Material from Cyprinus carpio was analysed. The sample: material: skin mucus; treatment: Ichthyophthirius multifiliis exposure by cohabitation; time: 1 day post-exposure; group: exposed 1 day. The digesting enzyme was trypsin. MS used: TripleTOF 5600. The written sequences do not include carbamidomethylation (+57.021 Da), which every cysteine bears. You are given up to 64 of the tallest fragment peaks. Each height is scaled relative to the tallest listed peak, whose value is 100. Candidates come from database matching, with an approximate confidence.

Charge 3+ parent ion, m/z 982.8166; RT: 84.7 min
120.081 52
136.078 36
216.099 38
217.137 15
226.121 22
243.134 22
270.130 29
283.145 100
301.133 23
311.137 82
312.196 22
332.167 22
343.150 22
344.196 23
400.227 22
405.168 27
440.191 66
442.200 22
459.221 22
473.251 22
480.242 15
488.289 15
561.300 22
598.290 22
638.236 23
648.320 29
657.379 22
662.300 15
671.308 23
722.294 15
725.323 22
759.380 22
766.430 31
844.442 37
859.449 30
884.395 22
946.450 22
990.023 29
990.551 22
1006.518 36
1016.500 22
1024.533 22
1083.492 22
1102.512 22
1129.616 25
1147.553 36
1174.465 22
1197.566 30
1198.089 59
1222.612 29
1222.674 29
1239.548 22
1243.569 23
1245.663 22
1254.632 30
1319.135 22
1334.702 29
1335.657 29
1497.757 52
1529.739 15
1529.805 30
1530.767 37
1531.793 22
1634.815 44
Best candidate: YFEITDEAPFVHYLNTFTTKEPQR - fairly confident, 90%
Formula: C137H196N32O41
Matched intensity: 32%
Cleavages seen: 9 of 23
Residues the ladder does not order: Y1-F2, E3-I4, T5-V11, L14-T16, K20-E21, P22-R24
What each peak is:
120.08 immonium F
136.08 immonium Y
283.15 a2
311.14 b2
344.20 PFV internal
400.23 y3
657.38 y5
725.32 b12²⁺
859.45 y7
1006.52 y8
1016.50 y17-NH3²⁺
1197.57 y20²⁺
1334.70 y11
1497.76 y12
1634.82 y13